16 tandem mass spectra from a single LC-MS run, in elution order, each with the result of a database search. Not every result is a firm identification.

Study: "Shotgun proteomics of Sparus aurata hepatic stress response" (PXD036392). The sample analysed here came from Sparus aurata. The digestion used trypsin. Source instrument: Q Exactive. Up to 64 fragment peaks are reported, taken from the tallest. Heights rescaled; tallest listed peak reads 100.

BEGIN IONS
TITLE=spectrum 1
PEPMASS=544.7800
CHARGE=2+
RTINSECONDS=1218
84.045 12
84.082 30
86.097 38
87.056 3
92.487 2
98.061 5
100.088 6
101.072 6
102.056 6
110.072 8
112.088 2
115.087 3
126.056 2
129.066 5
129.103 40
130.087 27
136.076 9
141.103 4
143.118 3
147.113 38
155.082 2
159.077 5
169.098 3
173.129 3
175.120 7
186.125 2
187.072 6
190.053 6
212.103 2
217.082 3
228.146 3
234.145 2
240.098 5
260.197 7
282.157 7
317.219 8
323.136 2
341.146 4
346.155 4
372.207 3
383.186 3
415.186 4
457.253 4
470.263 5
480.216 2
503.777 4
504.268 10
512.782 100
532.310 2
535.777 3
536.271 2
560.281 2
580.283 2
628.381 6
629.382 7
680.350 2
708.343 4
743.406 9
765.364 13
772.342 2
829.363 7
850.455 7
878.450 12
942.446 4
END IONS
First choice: (ac)-M(ox)RPNSQGLK (confidence 99%)
Elemental formula: C44H77N15O15S; Explained intensity: 72%
Peak labels:
  512.782 precursor-CH4SO^2+
  129.103 y1-H2O
  147.113 y1
  86.097 imm L/I
  84.082 imm K-NH3
  130.087 y1-NH3
  765.364 b7-CH4SO
  878.450 b8-CH4SO
  84.045 imm Q-NH3
  743.406 y7
  317.219 y3
  829.363 b7
  282.157 b2-CH4SO
  260.197 y2
  190.053 b1
  101.072 imm Q
  346.155 b2
  942.446 b8
  415.186 b7^2+
  708.343 b6-CH4SO
  535.777 precursor-H2O^2+
  372.207 y7^2+
  87.056 imm N
  112.088 imm R-NH3
  580.283 b5-CH4SO
  532.310 y5
  536.271 precursor-NH3^2+
  772.342 b6

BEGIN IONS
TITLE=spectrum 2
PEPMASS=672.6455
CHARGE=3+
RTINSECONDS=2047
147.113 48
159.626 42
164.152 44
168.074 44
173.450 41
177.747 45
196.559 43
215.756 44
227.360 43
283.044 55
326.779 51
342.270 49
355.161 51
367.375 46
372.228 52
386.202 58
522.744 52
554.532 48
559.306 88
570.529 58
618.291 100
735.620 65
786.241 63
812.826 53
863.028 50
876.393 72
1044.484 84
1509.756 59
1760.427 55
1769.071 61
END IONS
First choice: KSEC(cam)LPQEPASDDPESVK (confidence 90%)
Elemental formula: C83H134N22O34S; Explained intensity: 30%
Peak labels:
  618.291 b5
  559.306 y5
  1044.484 y10
  876.393 y8
  522.744 y10^2+
  355.161 internal PQE
  147.113 y1

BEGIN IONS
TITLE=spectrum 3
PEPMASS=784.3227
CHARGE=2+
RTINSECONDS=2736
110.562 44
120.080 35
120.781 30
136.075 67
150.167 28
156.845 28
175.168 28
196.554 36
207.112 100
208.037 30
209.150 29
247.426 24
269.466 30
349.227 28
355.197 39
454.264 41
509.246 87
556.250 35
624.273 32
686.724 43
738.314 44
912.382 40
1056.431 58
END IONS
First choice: (ac)-M(ox)KGHTDDTENM(ox)SK (confidence 60%)
Peak labels:
  1056.431 y9
  624.273 y5

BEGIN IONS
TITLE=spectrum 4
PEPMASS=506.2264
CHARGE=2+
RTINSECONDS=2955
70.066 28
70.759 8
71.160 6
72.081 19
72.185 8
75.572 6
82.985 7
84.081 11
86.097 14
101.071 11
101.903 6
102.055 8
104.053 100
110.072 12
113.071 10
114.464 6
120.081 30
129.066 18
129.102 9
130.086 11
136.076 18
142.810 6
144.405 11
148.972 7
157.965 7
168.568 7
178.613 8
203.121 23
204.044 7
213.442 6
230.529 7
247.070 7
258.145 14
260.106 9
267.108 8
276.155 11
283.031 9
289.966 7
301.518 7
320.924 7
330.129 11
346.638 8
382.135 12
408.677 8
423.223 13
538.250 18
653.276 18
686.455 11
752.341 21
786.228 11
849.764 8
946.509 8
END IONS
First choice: AGMVDDFEK (confidence 99%)
Elemental formula: C43H66N10O16S; Explained intensity: 50%
Peak labels:
  104.053 imm M
  120.081 imm F
  752.341 y6
  72.081 imm V
  129.066 b2
  653.276 y5
  538.250 y4
  258.145 y2-H2O
  423.223 y3
  84.081 imm K-NH3
  330.129 internal VDD
  101.071 a2
  276.155 y2
  130.086 y1-NH3
  129.102 y1-H2O
  260.106 b3
  102.055 imm E

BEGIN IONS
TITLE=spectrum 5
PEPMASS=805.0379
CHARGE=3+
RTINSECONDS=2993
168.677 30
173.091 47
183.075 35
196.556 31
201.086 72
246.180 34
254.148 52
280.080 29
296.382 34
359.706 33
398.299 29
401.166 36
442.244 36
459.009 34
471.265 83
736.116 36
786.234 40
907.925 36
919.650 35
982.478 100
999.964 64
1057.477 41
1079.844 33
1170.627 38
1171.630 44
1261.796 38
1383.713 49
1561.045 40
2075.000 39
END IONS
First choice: EAVDGEDNSNPDPQKDDVIEVK (confidence 60%)
Peak labels:
  201.086 b2
  999.964 y18^2+
  173.091 a2
  1171.630 y10 iso1
  1057.477 y19^2+
  1170.627 y10
  401.166 internal VDGE
  183.075 b2-H2O
  246.180 y2

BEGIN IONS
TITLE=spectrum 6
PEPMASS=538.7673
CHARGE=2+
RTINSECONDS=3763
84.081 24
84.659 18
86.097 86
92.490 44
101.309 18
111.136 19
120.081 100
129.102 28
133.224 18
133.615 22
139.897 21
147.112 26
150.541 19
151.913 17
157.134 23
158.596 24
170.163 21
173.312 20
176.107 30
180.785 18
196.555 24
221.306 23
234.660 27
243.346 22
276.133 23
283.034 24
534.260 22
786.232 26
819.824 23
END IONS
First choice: none found

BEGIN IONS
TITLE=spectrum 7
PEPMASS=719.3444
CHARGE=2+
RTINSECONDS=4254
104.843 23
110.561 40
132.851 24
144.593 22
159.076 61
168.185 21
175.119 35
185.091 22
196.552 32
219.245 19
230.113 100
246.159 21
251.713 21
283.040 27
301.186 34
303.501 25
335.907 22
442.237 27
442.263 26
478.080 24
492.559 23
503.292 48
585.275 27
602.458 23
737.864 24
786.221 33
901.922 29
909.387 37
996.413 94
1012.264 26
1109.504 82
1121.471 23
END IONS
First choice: TGAVLSC(cam)MDGTIGR (confidence 99%)
Elemental formula: C57H100N18O21S2; Explained intensity: 44%
Peak labels:
  230.113 b3
  996.413 y9
  1109.504 y10
  159.076 b2
  503.292 y5
  909.387 y8
  175.119 y1
  442.263 b5

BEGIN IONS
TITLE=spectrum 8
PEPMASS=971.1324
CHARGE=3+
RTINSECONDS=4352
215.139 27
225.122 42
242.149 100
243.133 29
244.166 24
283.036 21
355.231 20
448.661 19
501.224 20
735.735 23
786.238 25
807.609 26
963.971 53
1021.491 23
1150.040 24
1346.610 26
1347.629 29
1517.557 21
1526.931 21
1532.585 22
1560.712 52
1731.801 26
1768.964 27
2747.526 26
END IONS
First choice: LQIEEGAEDPVAVDVSEQQNGSEDKPK (confidence 90%)
Elemental formula: C121H195N33O50; Explained intensity: 58%
Peak labels:
  242.149 b2
  963.971 y18^2+
  1560.712 y14
  225.122 b2-NH3
  243.133 internal IE
  215.139 internal IE-CO
  1346.610 y12
  1150.040 y22^2+
  244.166 y2
  1021.491 y19^2+
  355.231 b3

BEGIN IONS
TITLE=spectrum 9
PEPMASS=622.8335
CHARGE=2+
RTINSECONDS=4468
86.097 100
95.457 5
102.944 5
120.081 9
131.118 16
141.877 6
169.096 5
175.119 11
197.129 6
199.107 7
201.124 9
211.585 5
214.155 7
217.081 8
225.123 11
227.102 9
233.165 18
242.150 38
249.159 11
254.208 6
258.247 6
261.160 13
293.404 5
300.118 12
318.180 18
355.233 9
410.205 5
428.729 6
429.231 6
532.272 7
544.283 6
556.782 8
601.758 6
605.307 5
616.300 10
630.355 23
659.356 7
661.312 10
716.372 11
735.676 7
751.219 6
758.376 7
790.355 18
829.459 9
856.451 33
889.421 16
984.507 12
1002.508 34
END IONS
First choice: IQLVEEELDR via the M+1 peak (confidence 85%)
Elemental formula: C53H90N14O20; Explained intensity: 44%
Peak labels:
  86.097 imm L/I
  242.150 b2
  1002.508 y8
  790.355 y6
  889.421 y7
  175.119 y1
  225.123 b2-NH3
  661.312 y5
  355.233 b3
  556.782 y9-H2O^2+
  532.272 y4
  214.155 a2

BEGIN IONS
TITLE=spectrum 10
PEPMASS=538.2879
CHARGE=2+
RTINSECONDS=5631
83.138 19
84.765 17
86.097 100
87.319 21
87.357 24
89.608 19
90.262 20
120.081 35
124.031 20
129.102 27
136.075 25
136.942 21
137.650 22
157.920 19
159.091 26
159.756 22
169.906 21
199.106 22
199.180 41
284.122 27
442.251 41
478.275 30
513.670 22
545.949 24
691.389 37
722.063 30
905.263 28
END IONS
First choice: TPWNVGVFR (confidence 90%)
Elemental formula: C51H74N14O12; Explained intensity: 20%
Peak labels:
  691.389 y6
  120.081 imm F
  478.275 y4
  159.091 imm W
  199.106 b2

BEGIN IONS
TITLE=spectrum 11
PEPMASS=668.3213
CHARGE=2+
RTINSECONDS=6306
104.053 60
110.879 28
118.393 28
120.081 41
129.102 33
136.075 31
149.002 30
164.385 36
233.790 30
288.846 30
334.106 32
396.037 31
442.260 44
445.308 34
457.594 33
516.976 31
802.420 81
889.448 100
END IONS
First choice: MSDLSGLDVGWR (confidence 90%)
Elemental formula: C57H90N16O19S; Explained intensity: 37%
Peak labels:
  889.448 y8
  802.420 y7
  104.053 imm M
  334.106 b3

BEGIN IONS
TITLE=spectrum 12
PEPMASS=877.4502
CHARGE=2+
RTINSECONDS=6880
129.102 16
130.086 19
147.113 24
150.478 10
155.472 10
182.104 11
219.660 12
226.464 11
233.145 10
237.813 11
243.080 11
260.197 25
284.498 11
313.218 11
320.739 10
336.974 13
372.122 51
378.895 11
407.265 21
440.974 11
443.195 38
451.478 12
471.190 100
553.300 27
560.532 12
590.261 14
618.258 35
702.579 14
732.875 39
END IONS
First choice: no confident match

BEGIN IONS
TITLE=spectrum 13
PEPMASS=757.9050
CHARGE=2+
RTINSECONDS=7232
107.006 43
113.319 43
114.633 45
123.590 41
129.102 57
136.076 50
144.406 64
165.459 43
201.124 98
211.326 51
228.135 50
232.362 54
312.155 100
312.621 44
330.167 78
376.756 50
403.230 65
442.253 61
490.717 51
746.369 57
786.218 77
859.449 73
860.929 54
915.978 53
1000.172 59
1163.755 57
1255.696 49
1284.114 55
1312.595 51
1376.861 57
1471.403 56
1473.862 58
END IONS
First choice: DLTVQVLEDVNAAK (confidence 90%)
Elemental formula: C65H111N17O24; Explained intensity: 29%
Peak labels:
  312.155 b3-H2O
  201.124 a2
  330.167 b3
  859.449 y8
  403.230 y4
  129.102 y1-H2O
  746.369 y7

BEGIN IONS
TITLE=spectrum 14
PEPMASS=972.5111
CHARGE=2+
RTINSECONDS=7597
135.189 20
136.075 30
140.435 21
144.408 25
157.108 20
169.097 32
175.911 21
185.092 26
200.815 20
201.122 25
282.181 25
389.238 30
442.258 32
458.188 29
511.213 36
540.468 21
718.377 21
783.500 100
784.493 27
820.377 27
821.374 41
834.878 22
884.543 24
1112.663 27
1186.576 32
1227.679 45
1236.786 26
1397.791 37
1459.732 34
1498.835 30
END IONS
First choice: ESAGTTGLDDLTPALIIEK (confidence 90%)
Elemental formula: C84H142N20O32; Explained intensity: 35%
Peak labels:
  783.500 y7
  1227.679 y11
  1397.791 y13
  1498.835 y14
  389.238 y3
  1112.663 y10
  282.181 internal PAL
  884.543 y8

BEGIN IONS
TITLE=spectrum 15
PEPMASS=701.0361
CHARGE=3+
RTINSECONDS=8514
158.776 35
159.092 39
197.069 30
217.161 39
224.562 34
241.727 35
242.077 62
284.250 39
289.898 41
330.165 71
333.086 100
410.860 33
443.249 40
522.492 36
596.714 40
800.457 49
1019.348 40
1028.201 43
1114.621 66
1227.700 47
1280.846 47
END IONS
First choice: DGC(cam)VLSELINSLSAGNKPVK (confidence 60%)
Peak labels:
  333.086 b3
  330.165 internal LSE
  1114.621 y11
  800.457 y8
  1227.700 y12
  443.249 internal LSEL

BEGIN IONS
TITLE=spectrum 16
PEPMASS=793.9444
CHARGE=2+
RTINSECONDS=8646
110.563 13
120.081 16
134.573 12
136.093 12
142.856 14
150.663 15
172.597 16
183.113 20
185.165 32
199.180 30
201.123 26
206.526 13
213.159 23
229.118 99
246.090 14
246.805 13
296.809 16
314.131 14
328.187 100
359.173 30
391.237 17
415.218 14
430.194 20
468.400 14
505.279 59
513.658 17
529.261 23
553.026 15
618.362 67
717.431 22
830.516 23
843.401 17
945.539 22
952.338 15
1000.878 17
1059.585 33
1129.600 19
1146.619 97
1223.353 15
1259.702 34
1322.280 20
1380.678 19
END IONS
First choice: LDVLSNDLVINMLK (confidence 99%)
Elemental formula: C70H123N17O22S; Explained intensity: 67%
Peak labels:
  328.187 b3
  229.118 b2
  1146.619 y10
  618.362 y5
  505.279 y4
  1259.702 y11
  1059.585 y9
  185.165 internal VL-CO
  359.173 internal INM
  201.123 a2
  830.516 y7
  213.159 internal VL
  717.431 y6
  945.539 y8
  430.194 internal LSND
  1129.600 y10-NH3
  391.237 y3
  246.090 internal NM
  415.218 internal DVLS